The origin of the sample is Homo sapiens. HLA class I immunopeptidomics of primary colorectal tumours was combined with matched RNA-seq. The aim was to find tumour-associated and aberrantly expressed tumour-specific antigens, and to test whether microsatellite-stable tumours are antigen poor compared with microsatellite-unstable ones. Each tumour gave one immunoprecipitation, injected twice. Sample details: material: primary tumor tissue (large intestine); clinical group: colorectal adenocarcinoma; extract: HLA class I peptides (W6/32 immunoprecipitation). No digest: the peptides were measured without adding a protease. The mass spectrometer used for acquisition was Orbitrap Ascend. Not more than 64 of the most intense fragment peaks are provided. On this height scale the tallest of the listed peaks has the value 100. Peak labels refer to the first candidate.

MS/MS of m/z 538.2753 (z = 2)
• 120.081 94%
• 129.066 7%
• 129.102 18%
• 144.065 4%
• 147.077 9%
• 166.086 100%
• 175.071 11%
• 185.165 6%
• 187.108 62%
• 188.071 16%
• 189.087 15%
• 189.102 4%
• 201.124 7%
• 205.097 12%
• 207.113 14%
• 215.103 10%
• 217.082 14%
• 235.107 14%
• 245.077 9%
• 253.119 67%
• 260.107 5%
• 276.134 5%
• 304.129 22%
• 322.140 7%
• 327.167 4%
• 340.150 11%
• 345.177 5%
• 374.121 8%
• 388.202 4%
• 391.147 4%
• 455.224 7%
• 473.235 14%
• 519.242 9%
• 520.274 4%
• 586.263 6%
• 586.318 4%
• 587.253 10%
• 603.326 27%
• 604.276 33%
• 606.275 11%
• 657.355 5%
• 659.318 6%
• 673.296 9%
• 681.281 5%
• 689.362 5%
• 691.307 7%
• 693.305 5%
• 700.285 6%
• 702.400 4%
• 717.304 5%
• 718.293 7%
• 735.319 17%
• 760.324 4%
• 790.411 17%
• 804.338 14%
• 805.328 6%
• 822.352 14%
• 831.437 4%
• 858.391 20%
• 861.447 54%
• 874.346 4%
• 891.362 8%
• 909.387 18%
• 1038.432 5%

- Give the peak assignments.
  y1 +W (205.097) | y2 +A (276.134) | y6 (689.362) | y7 +T (790.411) | y8 +A (861.447) | b2 +DV (215.103) | a2 (187.108)

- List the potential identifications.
  DVATKVGEAW
Estimated confidence: 99%
Not ruled out: none in contention
Probable second peptide in the scan: DTKQMMSSF, 2+, precursor 537.73. Ions: y1 (166.086) | b2 (217.082) | y2 (253.119) | y3 (340.150) | b3 (345.177) | b4 (473.235) | b5 (604.276) | b6 (735.319) | b7 (822.352) | y7 (858.391) | b8 (909.387)